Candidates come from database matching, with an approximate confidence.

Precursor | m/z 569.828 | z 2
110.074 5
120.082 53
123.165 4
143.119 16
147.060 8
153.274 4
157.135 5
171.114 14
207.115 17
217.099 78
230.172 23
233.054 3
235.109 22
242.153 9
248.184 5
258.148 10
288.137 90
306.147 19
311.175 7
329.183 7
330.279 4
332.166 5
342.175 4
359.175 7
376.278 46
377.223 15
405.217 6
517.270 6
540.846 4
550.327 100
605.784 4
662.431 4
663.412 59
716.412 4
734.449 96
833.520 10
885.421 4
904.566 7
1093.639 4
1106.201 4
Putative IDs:
  FSAVALC(+71.04)K(+229.16) [99%]
Theoretical neutral mass: 1137.6419 Da | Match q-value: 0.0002 | Protein match: Ubiquitin carboxyl-terminal hydrolase isozyme L1 (Uchl1, Q9R0P9) | Position in protein: 214-221 | Precursor neutral mass: 1137.641 Da
Ions assigned: {"y1": 376.278, "y2": 550.327, "y3": 663.412, "y4": 734.449, "y5": 833.520, "y6": 904.566, "b2": 235.109, "b3": 306.147, "b4": 405.217, "b2-H2O": 217.099, "b3-H2O": 288.137, "a2": 207.115, "a4": 377.223, "internal AV-CO": 143.119, "internal AV": 171.114, "internal AVA": 242.153, "internal SAV": 258.148, "internal SAVA": 329.183, "internal ALC(+71.04)": 359.175, "imm(F)": 120.082, "intact tag": 230.172}

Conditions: Species of origin: Mus musculus. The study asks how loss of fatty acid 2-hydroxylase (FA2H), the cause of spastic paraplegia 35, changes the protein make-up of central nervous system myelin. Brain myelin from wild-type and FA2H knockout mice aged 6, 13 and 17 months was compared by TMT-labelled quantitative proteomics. Enzyme: trypsin. MS instrument: LTQ Orbitrap Velos. Charge deconvolution was applied to those fragments whose charge was readable.